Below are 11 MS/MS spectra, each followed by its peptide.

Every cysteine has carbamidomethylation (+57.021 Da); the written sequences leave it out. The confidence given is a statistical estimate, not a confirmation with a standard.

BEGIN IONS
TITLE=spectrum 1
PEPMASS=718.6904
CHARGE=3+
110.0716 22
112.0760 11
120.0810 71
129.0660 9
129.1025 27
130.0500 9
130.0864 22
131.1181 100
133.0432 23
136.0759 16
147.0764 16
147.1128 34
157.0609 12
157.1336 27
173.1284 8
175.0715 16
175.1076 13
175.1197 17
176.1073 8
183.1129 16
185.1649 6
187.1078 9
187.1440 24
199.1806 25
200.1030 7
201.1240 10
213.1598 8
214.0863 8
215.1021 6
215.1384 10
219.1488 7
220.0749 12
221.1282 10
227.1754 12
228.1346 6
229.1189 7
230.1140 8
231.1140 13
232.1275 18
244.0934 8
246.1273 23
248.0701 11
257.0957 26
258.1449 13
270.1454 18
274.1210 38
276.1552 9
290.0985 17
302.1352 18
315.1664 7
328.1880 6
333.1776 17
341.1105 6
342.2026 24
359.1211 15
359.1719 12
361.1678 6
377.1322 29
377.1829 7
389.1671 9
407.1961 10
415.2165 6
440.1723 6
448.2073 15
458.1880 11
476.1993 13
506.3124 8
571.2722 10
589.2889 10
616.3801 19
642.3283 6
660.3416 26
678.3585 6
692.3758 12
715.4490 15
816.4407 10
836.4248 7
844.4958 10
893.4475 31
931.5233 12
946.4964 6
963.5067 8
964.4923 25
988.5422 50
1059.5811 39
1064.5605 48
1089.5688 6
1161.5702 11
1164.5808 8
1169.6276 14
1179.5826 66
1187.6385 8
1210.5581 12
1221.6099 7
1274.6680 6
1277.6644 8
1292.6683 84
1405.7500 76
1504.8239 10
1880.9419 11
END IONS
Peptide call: LCSSSDVLLDTFRPGVMEK (confidence 99%)
PTMs: only the fixed ones; Calculated monoisotopic mass: 2153.0497 Da; Precursor mass error: -0.1 ppm; Matched intensity: 42%
Marked peaks: {"120.0810": "immonium F", "129.1025": "y1-H2O", "130.0864": "y1-NH3", "133.0432": "immonium C(cam)", "147.1128": "y1", "246.1273": "a2", "258.1449": "y2-H2O", "274.1210": "b2", "276.1552": "y2", "290.0985": "internal SSD", "302.1352": "internal SDV", "328.1880": "internal DVL", "342.2026": "internal LLD", "377.1322": "internal SSSD", "389.1671": "internal SSDV", "407.1961": "y3", "415.2165": "internal SDVL", "642.3283": "y6-H2O", "660.3416": "y6", "816.4407": "y7", "963.5067": "y8", "1064.5605": "y9", "1161.5702": "y10-H2O", "1179.5826": "y10", "1274.6680": "y11-H2O", "1292.6683": "y11", "1405.7500": "y12", "1504.8239": "y13", "1880.9419": "y17"}

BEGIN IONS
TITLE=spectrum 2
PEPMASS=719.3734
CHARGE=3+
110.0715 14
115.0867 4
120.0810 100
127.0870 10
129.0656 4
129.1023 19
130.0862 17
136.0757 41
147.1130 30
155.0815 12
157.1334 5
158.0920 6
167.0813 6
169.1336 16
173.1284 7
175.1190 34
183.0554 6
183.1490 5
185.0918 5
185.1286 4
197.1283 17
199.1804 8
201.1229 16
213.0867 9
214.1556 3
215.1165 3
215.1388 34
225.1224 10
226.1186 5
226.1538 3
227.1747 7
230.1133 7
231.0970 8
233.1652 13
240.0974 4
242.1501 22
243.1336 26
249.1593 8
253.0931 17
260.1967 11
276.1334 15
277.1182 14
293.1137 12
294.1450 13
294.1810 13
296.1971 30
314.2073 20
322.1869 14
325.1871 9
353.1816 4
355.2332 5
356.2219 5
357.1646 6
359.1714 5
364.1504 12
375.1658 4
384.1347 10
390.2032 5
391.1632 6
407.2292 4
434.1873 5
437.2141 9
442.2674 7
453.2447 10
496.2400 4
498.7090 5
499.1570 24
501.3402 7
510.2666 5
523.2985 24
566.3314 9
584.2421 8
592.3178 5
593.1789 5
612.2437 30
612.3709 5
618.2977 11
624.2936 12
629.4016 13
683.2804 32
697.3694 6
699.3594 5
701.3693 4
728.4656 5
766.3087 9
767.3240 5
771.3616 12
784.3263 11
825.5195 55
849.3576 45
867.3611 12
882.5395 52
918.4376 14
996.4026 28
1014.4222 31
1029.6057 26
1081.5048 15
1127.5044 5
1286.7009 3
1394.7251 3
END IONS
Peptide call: DHMDIATTEIFGPVQQILK (confidence 99%)
PTMs: none; Calculated monoisotopic mass: 2155.0983 Da; Precursor mass error: +0.0 ppm; Matched intensity: 59%
Marked peaks: {"110.0715": "immonium H", "120.0810": "immonium F", "127.0870": "internal GP-CO", "129.1023": "y1-H2O", "130.0862": "y1-NH3", "147.1130": "y1", "155.0815": "internal GP", "157.1334": "internal IA-CO", "169.1336": "internal PV-CO", "185.1286": "internal IA", "197.1283": "internal PV", "199.1804": "internal IL-CO", "213.0867": "internal TE-H2O", "214.1556": "internal QI-CO", "215.1388": "internal EI-CO", "225.1224": "internal EI-H2O", "227.1747": "internal IL", "231.0970": "internal TE", "242.1501": "internal QI", "243.1336": "internal EI", "253.0931": "b2", "260.1967": "y2", "325.1871": "internal PVQ", "355.2332": "internal QIL", "356.2219": "y6-NH3(2+)", "384.1347": "b3", "390.2032": "internal EIF", "434.1873": "b8-H2O(2+)", "453.2447": "internal PVQQ", "498.7090": "b9-H2O(2+)", "499.1570": "b4", "501.3402": "y4", "566.3314": "internal PVQQI", "612.2437": "b5", "612.3709": "y5-NH3", "629.4016": "y5", "683.2804": "b6", "728.4656": "y6", "784.3263": "b7", "825.5195": "y7", "867.3611": "b8-H2O", "882.5395": "y8", "996.4026": "b9-H2O", "1014.4222": "b9", "1029.6057": "y9", "1127.5044": "b10"}

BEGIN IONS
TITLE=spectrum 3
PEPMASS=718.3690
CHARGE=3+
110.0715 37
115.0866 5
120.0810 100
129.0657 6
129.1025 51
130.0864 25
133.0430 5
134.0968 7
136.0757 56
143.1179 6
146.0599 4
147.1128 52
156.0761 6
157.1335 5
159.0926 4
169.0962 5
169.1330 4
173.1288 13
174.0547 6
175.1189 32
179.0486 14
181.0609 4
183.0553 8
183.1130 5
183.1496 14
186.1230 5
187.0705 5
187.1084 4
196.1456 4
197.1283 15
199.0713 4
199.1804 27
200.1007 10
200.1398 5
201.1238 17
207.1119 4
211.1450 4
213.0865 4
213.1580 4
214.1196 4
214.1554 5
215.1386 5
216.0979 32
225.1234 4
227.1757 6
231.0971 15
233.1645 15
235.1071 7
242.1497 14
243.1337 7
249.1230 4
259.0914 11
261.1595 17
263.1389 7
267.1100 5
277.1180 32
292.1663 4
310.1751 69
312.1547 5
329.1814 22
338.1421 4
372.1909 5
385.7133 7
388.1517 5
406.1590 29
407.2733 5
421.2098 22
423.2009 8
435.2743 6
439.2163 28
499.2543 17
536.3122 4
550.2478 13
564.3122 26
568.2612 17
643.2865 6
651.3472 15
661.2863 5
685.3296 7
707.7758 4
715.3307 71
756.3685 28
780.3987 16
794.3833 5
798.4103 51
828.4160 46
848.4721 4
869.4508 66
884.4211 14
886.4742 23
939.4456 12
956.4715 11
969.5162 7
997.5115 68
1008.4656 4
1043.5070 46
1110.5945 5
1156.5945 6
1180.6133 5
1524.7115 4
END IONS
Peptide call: ILAHESFAQLSQIFEEYK (confidence 99%)
PTMs: none; Calculated monoisotopic mass: 2152.0841 Da; Precursor mass error: +0.5 ppm; Matched intensity: 77%
Marked peaks: {"110.0715": "immonium H", "120.0810": "immonium F", "129.1025": "y1-H2O", "130.0864": "y1-NH3", "136.0757": "immonium Y", "147.1128": "y1", "173.1288": "internal LS-CO", "183.1130": "internal LS-H2O", "199.1804": "a2", "201.1238": "internal LS", "207.1119": "internal SF-CO", "214.1554": "internal QL-CO", "216.0979": "internal SQ", "227.1757": "b2", "231.0971": "internal EE-CO", "233.1645": "internal IF-CO", "235.1071": "internal SF", "242.1497": "internal QL", "249.1230": "internal FE-CO", "259.0914": "internal EE", "261.1595": "internal IF", "267.1100": "internal HE", "277.1180": "internal FE", "292.1663": "y2-H2O", "310.1751": "y2", "329.1814": "internal QLS", "388.1517": "internal FEE-H2O", "406.1590": "internal FEE", "407.2733": "a4", "421.2098": "y3-H2O", "435.2743": "b4", "439.2163": "y3", "499.2543": "b9(2+)", "550.2478": "y4-H2O", "564.3122": "b5", "568.2612": "y4", "651.3472": "b6", "715.3307": "y5", "780.3987": "b7-H2O", "798.4103": "b7", "828.4160": "y6", "869.4508": "b8", "939.4456": "y7-NH3", "956.4715": "y7", "969.5162": "a9", "997.5115": "b9", "1043.5070": "y8", "1110.5945": "b10", "1156.5945": "y9", "1180.6133": "b11-NH3"}

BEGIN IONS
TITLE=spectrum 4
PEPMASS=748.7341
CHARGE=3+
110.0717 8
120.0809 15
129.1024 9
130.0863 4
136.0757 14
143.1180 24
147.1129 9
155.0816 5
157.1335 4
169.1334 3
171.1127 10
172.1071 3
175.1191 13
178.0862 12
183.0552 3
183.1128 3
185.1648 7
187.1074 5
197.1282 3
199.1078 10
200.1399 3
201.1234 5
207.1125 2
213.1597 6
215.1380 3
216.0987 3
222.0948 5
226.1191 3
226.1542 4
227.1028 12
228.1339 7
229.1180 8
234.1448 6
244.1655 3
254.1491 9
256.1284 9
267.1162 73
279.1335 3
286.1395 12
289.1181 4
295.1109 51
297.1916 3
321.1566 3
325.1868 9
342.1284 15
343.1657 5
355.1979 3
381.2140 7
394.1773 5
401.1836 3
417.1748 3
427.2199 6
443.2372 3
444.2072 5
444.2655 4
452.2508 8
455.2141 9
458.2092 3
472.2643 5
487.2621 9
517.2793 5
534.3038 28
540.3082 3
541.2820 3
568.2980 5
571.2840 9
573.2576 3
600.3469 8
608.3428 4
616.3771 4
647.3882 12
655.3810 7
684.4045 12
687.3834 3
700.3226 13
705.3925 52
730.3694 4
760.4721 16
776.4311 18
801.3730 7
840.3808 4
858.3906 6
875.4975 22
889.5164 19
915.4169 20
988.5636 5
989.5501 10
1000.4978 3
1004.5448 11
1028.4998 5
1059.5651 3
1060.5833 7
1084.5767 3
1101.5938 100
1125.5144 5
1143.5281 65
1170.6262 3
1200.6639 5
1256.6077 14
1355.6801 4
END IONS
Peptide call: REDAVETGGLDLVIAPGVAFSK (confidence 99%)
PTMs: none; Calculated monoisotopic mass: 2243.1798 Da; Precursor mass error: +0.3 ppm; Matched intensity: 34%
Marked peaks: {"120.0809": "immonium F", "129.1024": "y1-H2O", "130.0863": "y1-NH3", "147.1129": "y1", "216.0987": "internal TGG", "226.1191": "internal APG", "228.1339": "internal GGL", "234.1448": "y2", "254.1491": "internal PGV", "286.1395": "internal DAV", "325.1868": "internal APGV", "381.2140": "y3", "452.2508": "y4", "458.2092": "b9(2+)", "571.2840": "b5", "608.3428": "y6", "687.3834": "y7-H2O", "700.3226": "b6", "705.3925": "y7", "776.4311": "y8", "801.3730": "b7", "840.3808": "b8-H2O", "858.3906": "b8", "889.5164": "y9", "915.4169": "b9", "1028.4998": "b10", "1125.5144": "b11-H2O", "1143.5281": "b11", "1256.6077": "b12", "1355.6801": "b13"}

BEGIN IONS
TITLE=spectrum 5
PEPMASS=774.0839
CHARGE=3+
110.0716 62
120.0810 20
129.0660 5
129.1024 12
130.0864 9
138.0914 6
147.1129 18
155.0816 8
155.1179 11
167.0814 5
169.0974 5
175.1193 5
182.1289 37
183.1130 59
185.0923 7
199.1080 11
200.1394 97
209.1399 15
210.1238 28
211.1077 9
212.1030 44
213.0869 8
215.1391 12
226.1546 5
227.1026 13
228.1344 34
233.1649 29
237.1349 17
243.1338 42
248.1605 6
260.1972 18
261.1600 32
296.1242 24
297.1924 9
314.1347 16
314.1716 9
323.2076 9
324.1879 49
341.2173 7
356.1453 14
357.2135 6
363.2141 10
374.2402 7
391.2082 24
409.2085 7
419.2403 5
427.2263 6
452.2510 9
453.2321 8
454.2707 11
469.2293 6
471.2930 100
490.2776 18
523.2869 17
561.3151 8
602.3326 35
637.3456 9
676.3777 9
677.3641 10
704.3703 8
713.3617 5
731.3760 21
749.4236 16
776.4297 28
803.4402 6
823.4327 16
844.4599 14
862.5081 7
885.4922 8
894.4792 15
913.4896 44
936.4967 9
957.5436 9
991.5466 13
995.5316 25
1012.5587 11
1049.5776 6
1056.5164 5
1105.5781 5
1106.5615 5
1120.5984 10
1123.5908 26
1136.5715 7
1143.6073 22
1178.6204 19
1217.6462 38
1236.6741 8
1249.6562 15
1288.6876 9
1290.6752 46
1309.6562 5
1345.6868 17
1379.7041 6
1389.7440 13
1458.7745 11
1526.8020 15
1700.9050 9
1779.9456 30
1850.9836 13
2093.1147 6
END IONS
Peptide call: QVLEAPGVHVFGELLEMPNIK (confidence 99%)
PTMs: none; Calculated monoisotopic mass: 2319.2297 Da; Precursor mass error: +0.1 ppm; Matched intensity: 63%
Marked peaks: {"110.0716": "immonium H", "120.0810": "immonium F", "129.1024": "y1-H2O", "130.0864": "y1-NH3", "147.1129": "y1", "155.0816": "internal PG", "169.0974": "internal AP", "200.1394": "a2", "209.1399": "internal VH-CO", "210.1238": "b2-H2O", "211.1077": "b2-NH3", "212.1030": "internal PN", "215.1391": "internal LE-CO", "228.1344": "b2", "237.1349": "internal VH", "243.1338": "internal LE", "260.1972": "y2", "314.1716": "internal LEA", "323.2076": "b3-H2O", "324.1879": "b3-NH3", "341.2173": "b3", "357.2135": "y3-NH3", "374.2402": "y3", "391.2082": "internal PGVH", "452.2510": "b4-H2O", "453.2321": "b4-NH3", "454.2707": "y4-NH3", "471.2930": "y4", "490.2776": "internal PGVHV", "523.2869": "b5-H2O", "602.3326": "y5", "637.3456": "internal PGVHVF", "677.3641": "b7-H2O", "713.3617": "y6-H2O", "731.3760": "y6", "776.4297": "b8-H2O", "844.4599": "y7", "913.4896": "b9-H2O", "957.5436": "y8", "1012.5587": "b10-H2O", "1143.6073": "y10", "1290.6752": "y11", "1345.6868": "b13-H2O", "1389.7440": "y12", "1458.7745": "b14-H2O", "1526.8020": "y13", "1700.9050": "b16-H2O", "1779.9456": "y16", "1850.9836": "y17", "2093.1147": "y19"}

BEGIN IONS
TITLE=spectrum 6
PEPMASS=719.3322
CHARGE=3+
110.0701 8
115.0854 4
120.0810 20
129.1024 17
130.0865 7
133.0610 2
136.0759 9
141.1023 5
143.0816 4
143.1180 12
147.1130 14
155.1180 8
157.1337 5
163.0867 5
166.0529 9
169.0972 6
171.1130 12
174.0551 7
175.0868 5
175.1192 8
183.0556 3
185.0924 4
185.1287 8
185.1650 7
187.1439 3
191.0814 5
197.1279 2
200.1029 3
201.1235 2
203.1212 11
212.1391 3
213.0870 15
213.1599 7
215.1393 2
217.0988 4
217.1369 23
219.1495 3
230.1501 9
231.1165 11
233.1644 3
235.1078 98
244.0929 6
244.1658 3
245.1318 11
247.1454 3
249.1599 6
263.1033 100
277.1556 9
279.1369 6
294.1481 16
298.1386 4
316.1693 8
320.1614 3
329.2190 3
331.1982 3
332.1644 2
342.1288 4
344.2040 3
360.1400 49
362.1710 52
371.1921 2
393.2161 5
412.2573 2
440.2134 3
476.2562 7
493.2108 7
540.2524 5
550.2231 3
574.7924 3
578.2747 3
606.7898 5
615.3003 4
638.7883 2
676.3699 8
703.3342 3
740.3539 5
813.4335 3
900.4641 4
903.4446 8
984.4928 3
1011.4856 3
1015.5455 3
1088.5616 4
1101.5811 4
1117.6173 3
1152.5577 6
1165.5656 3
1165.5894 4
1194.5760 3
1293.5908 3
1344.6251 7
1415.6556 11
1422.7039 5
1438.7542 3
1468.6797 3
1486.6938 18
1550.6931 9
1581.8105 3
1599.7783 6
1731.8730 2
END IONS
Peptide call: DFVMIAADQSNSHSIM(ox)VM(ox)K (confidence 99%)
PTMs: oxidation on M16 and oxidation on M18; Calculated monoisotopic mass: 2154.9748 Da; Precursor mass error: -0.0 ppm; Matched intensity: 51%
Marked peaks: {"110.0701": "immonium H", "120.0810": "immonium F", "129.1024": "y1-H2O", "130.0865": "y1-NH3", "147.1130": "y1", "230.1501": "y2-CH4SO", "235.1078": "a2", "263.1033": "b2", "294.1481": "y2", "316.1693": "internal MIA", "329.2190": "y3-CH4SO", "362.1710": "b3", "371.1921": "internal IAAD", "393.2161": "y3", "476.2562": "y4-CH4SO", "493.2108": "b4", "540.2524": "y4", "638.7883": "y11-NH3(2+)", "676.3699": "y6-CH4SO", "813.4335": "y7-CH4SO", "900.4641": "y8-CH4SO", "1293.5908": "y11", "1344.6251": "y12-CH4SO", "1415.6556": "y13-CH4SO", "1486.6938": "y14-CH4SO", "1550.6931": "y14", "1599.7783": "y15-CH4SO"}

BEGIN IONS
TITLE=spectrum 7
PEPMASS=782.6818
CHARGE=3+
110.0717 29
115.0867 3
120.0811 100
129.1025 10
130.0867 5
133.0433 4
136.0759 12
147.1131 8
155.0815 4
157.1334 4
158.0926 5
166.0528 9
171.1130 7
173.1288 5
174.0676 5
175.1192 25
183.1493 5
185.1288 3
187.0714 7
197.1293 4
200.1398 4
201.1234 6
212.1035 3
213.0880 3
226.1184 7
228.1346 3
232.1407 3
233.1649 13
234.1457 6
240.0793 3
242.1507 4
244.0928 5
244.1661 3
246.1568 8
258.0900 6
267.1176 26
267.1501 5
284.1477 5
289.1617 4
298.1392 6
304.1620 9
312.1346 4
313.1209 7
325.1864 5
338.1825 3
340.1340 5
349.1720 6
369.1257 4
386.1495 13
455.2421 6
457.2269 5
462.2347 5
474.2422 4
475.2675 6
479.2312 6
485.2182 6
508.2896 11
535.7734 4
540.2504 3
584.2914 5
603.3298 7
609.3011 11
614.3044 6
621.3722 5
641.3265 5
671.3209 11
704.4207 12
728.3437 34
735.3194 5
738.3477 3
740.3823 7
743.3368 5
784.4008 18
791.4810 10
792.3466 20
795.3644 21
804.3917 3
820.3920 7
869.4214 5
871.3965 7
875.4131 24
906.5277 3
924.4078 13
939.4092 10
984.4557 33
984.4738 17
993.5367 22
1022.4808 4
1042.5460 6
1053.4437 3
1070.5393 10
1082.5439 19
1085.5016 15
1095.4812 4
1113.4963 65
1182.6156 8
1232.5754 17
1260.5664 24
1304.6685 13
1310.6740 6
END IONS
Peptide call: (pyro)-QILHQHEDEFFFGGGM(ox)QNGR (confidence 99%)
PTMs: cyclisation to pyroglutamate on the N-terminus and oxidation on M16; Calculated monoisotopic mass: 2345.0284 Da; Precursor mass error: -2.0 ppm; Matched intensity: 46%
Marked peaks: {"110.0717": "immonium H", "120.0811": "immonium F", "158.0926": "y1-NH3", "175.1192": "y1", "197.1293": "a2", "232.1407": "y2", "474.2422": "y4", "475.2675": "b4", "603.3298": "b5", "614.3044": "y6-CH4SO", "671.3209": "y7-CH4SO", "728.3437": "y8-CH4SO", "735.3194": "y7", "740.3823": "b6", "792.3466": "y8", "869.4214": "b7", "875.4131": "y9-CH4SO", "939.4092": "y9", "984.4557": "b8", "1022.4808": "y10-CH4SO", "1085.5016": "a9", "1095.4812": "b9-H2O", "1113.4963": "b9", "1232.5754": "a10", "1260.5664": "b10"}

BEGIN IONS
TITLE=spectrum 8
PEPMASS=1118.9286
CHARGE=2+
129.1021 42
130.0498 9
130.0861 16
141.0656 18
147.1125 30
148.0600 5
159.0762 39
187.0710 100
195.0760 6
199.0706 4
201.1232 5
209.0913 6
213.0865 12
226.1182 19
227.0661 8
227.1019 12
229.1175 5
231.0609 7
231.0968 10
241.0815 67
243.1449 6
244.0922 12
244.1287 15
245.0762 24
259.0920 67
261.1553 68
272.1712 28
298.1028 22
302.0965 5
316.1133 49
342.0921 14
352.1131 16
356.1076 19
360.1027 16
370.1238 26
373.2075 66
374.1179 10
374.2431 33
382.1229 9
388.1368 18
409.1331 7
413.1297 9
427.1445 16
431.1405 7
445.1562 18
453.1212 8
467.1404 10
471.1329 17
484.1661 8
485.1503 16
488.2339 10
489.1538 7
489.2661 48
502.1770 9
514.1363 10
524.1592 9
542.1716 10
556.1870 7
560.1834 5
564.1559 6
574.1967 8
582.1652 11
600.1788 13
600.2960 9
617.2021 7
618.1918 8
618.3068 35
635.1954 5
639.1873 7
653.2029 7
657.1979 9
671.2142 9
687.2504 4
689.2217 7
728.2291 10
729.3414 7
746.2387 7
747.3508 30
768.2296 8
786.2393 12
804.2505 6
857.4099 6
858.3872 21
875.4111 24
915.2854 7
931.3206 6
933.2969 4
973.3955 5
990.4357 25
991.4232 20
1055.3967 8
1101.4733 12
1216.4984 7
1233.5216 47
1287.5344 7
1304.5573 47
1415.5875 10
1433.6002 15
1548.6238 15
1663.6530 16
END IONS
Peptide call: GEEEEDDEANEDQEEDLNK (confidence 99%)
PTMs: none; Calculated monoisotopic mass: 2235.8411 Da; Precursor mass error: +0.7 ppm; Matched intensity: 71%
Marked peaks: {"129.1021": "y1-H2O", "130.0861": "y1-NH3", "147.1125": "y1", "159.0762": "a2", "187.0710": "b2", "201.1232": "internal DL-CO", "227.0661": "internal ED-H2O", "229.1175": "internal DL", "231.0609": "internal DD", "231.0968": "internal EE-CO", "241.0815": "internal EE-H2O", "243.1449": "y2-H2O", "244.0922": "internal NE", "244.1287": "y2-NH3", "245.0762": "internal ED", "259.0920": "internal EE", "261.1553": "y2", "298.1028": "b3-H2O", "316.1133": "b3", "342.0921": "internal EDD-H2O", "356.1076": "internal EED-H2O", "360.1027": "internal EDD", "370.1238": "internal EEE-H2O", "374.1179": "internal EED", "374.2431": "y3", "388.1368": "internal EEE", "427.1445": "b4-H2O", "431.1405": "internal DDEA", "445.1562": "b4", "489.2661": "y4", "502.1770": "internal EDQE", "556.1870": "b5-H2O", "574.1967": "b5", "600.2960": "y5-H2O", "618.3068": "y5", "671.2142": "b6-H2O", "689.2217": "b6", "729.3414": "y6-H2O", "747.3508": "y6", "786.2393": "b7-H2O", "804.2505": "b7", "858.3872": "y7-NH3", "875.4111": "y7", "915.2854": "b8-H2O", "933.2969": "b8", "990.4357": "y8", "1101.4733": "y9-H2O", "1216.4984": "y10-NH3", "1233.5216": "y10", "1287.5344": "y11-NH3", "1304.5573": "y11", "1415.5875": "y12-H2O", "1433.6002": "y12", "1548.6238": "y13", "1663.6530": "y14"}

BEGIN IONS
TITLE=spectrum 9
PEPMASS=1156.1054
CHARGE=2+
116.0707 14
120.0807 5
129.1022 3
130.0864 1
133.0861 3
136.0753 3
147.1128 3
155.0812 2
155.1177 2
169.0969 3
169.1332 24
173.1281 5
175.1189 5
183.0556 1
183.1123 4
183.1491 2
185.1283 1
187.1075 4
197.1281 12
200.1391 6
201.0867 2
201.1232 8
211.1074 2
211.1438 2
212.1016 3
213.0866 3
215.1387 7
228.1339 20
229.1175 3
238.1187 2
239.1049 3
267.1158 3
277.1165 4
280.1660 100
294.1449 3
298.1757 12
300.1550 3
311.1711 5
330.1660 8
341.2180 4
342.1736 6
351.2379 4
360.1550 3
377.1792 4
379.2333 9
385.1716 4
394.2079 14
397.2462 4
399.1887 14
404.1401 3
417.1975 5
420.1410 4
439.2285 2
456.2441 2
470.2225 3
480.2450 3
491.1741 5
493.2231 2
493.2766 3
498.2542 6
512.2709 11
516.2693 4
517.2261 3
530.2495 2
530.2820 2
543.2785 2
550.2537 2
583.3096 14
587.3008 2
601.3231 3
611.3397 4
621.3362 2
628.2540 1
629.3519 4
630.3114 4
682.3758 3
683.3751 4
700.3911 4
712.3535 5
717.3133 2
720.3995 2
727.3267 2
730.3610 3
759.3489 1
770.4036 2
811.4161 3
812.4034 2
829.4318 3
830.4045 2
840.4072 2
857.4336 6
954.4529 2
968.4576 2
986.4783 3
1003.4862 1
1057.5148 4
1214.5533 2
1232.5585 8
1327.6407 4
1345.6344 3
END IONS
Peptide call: VSITDLAESSNDLINLNPVTVP (confidence 90%)
PTMs: none; Calculated monoisotopic mass: 2310.1955 Da; Precursor mass error: +0.3 ppm; Matched intensity: 20%
Marked peaks: {"116.0707": "y1", "169.0969": "b2-H2O", "187.1075": "b2", "197.1281": "y2-H2O", "215.1387": "y2", "298.1757": "y3-H2O", "397.2462": "y4-H2O", "498.2542": "b5-H2O", "516.2693": "b5", "611.3397": "b6-H2O", "629.3519": "b6", "682.3758": "b7-H2O", "700.3911": "b7", "811.4161": "b8-H2O", "829.4318": "b8", "1003.4862": "b10", "1214.5533": "b12-H2O", "1232.5585": "b12", "1327.6407": "b13-H2O", "1345.6344": "b13"}

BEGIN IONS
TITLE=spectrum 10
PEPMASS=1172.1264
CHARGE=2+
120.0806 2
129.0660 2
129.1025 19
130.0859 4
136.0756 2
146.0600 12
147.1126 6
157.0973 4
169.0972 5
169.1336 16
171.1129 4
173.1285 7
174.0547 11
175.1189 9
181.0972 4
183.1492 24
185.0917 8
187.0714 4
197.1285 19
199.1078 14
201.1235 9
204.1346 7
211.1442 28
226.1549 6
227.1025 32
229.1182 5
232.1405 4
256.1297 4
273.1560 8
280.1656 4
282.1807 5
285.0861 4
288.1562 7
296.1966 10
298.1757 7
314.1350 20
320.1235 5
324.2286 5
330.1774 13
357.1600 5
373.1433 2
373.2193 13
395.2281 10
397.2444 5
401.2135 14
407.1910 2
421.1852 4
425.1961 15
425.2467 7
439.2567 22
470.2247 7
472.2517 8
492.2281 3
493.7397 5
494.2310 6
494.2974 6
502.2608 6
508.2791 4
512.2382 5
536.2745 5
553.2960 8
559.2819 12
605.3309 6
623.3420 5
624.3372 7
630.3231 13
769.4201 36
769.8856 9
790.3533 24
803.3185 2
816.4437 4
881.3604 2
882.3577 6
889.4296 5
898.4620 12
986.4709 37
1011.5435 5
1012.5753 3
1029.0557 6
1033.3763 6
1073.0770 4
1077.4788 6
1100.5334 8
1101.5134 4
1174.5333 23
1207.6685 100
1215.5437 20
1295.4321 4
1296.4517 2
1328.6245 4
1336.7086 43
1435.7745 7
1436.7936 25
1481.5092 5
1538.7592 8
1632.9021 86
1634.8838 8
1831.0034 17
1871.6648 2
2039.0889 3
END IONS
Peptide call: SISPEPTPVVEPVIEPAVEPTR (confidence 99%)
PTMs: none; Calculated monoisotopic mass: 2342.2369 Da; Precursor mass error: +0.6 ppm; Matched intensity: 31%
Marked peaks: {"173.1285": "a2", "175.1189": "y1", "201.1235": "b2", "280.1656": "internal ISP-H2O", "288.1562": "b3", "296.1966": "internal PVV", "298.1757": "internal ISP", "314.1350": "internal SPE", "373.2193": "y3", "395.2281": "internal PTPV", "397.2444": "internal TPVV", "439.2567": "internal EPVI", "494.2974": "internal PTPVV", "502.2608": "y4", "623.3420": "internal PTPVVE", "769.4201": "y7", "898.4620": "y8", "1011.5435": "y9", "1207.6685": "y11", "1336.7086": "y12", "1435.7745": "y13"}

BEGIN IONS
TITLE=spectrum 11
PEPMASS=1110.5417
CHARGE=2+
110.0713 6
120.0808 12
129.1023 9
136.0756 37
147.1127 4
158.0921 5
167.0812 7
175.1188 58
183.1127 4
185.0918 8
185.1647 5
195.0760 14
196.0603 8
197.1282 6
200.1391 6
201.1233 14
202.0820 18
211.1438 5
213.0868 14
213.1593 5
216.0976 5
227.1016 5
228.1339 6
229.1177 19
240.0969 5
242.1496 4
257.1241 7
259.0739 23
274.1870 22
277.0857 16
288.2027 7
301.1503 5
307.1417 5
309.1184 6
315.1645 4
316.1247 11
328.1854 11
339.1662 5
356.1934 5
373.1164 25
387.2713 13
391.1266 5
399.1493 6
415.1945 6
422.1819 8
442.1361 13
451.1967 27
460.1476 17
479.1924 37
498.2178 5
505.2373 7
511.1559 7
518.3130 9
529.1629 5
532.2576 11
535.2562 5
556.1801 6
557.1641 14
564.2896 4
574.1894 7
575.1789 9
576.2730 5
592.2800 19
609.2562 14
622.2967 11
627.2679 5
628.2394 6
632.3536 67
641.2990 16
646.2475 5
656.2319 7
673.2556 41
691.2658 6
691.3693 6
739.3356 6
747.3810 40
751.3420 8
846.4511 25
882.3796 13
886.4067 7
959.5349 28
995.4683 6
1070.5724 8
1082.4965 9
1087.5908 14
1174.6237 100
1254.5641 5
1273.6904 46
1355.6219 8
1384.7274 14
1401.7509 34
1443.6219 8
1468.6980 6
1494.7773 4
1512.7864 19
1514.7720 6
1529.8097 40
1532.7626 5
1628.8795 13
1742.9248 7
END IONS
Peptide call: EM(ox)NSNVQQVSQLVDNMLVR (confidence 99%)
PTMs: oxidation on M2; Calculated monoisotopic mass: 2219.0675 Da; Precursor mass error: +0.6 ppm; Matched intensity: 61%
Marked peaks: {"158.0921": "y1-NH3", "175.1188": "y1", "185.1647": "internal LV-CO", "200.1391": "internal VQ-CO", "202.0820": "internal NS", "213.0868": "b2-CH4SO", "213.1593": "internal LV", "216.0976": "internal SQ", "228.1339": "internal VQ", "242.1496": "internal QL", "257.1241": "internal QQ", "259.0739": "b2-H2O", "274.1870": "y2", "277.0857": "b2", "301.1503": "internal SNV", "315.1645": "internal QVS", "316.1247": "internal NSN", "328.1854": "internal LVD", "356.1934": "internal VQQ", "373.1164": "b3-H2O", "387.2713": "y3", "391.1266": "b3", "415.1945": "internal NSNV", "460.1476": "b4-H2O", "518.3130": "y4", "574.1894": "b5-H2O", "575.1789": "b5-NH3", "632.3536": "y5", "673.2556": "b6-H2O", "691.2658": "b6", "747.3810": "y6", "846.4511": "y7", "959.5349": "y8", "1070.5724": "y9-NH3", "1087.5908": "y9", "1174.6237": "y10", "1273.6904": "y11", "1384.7274": "y12-NH3", "1401.7509": "y12", "1512.7864": "y13-NH3", "1529.8097": "y13", "1628.8795": "y14", "1742.9248": "y15"}

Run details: Species listed for the study: Spodoptera frugiperda and Trichoplusia ni. Proteins were subjected to digestion with trypsin. Fragments with a clear isotope pattern were recalculated as singly charged ions.